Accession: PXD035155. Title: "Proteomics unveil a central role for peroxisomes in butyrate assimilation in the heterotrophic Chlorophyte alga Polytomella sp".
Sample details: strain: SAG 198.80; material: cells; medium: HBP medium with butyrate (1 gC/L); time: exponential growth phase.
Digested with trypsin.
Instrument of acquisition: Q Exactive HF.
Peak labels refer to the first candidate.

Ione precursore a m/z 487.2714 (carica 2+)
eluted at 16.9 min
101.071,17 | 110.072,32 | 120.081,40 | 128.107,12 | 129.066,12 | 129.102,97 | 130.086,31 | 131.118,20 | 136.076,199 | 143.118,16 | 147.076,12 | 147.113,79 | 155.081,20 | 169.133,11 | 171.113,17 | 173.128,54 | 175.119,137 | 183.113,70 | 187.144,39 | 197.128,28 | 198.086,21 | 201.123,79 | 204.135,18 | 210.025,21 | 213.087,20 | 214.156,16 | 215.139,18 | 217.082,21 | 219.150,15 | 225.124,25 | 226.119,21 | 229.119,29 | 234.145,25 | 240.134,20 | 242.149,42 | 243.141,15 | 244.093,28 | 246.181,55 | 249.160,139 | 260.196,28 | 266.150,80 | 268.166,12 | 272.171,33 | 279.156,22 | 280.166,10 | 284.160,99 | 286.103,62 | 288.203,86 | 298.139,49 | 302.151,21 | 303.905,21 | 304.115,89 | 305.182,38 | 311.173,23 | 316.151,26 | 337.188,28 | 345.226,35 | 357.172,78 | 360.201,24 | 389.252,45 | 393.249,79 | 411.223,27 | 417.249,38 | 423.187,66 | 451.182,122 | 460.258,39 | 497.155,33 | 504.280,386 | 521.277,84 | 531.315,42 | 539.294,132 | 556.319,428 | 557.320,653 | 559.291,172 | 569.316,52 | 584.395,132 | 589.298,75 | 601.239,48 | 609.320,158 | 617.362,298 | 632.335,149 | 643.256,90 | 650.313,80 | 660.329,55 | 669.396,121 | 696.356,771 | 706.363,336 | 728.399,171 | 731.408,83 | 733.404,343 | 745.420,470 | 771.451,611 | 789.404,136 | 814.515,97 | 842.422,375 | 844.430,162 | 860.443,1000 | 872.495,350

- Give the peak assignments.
  immonium Q = 101.071 | y1 = 175.119 | a2 = 201.123 | b2 = 229.119 | y2 = 288.203 | b3 = 357.172 | y3 = 417.249 | y4 = 504.280 | y5 = 617.362 | y6-NH3 = 728.399 | y6 = 745.420 | y7-H2O = 842.422 | y7 = 860.443

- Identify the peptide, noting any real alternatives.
  * IDQISELR [very strong, 99%]

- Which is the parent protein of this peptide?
  Serine/threonine-protein phosphatase (PPAR00522_LOCUS13700, A0A7S0V3D6, Polytomella parva), residues 736 to 743.